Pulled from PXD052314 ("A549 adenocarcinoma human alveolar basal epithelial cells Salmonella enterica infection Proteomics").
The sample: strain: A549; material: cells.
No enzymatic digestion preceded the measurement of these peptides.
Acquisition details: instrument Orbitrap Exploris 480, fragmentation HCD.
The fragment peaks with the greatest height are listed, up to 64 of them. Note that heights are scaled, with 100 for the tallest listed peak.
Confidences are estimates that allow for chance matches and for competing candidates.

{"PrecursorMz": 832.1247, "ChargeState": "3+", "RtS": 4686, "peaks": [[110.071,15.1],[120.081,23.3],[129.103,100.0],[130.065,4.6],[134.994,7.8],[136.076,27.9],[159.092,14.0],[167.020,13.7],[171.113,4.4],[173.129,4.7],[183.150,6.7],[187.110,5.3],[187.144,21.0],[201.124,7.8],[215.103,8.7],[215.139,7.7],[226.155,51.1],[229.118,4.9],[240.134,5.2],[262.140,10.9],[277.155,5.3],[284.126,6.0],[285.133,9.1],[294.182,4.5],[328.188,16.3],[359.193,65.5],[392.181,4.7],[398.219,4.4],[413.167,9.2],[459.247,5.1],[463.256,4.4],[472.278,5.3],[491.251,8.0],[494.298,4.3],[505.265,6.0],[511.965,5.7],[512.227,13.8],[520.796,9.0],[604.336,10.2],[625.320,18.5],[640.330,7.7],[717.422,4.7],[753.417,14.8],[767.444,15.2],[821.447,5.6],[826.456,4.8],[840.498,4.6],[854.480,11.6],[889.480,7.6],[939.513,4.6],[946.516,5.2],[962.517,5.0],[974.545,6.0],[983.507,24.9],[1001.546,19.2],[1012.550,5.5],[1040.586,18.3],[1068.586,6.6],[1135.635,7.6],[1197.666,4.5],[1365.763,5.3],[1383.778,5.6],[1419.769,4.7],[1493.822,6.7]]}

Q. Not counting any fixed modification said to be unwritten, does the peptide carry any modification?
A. No, none to report.

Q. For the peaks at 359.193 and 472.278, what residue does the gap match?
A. The peaks are 113.085 apart, matching leucine or isoleucine (L/I) with residue mass 113.084.

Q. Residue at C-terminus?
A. Aspartate [D].

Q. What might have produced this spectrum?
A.
* VDLYLIHFPVSVKPGEEVIPKD | 0.99

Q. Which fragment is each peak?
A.
y3 359.193
imm. Y 136.076
y9 983.507
imm. F 120.081
b8 1001.546
int(PGEEVI) 625.320
b3 328.188
imm. H 110.071
b7 854.480
y2 262.140
b5 604.336
int(PGEE) 413.167
b2 215.103
b4 491.251
y16(2+) 889.480
y14 1493.822
b19(2+) 1068.586
int(DLYL) 505.265
int(PGE) 284.126
b12 1383.778
b12-H2O 1365.763
a2 187.110
y4 472.278
b17(2+) 962.517
prec-NH3(3+) 826.456
b6 717.422
int(DLY) 392.181
b10 1197.666
a4 463.256
int(IHF) 398.219

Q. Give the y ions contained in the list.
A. y2, y3, y4, y9, y14 and y16.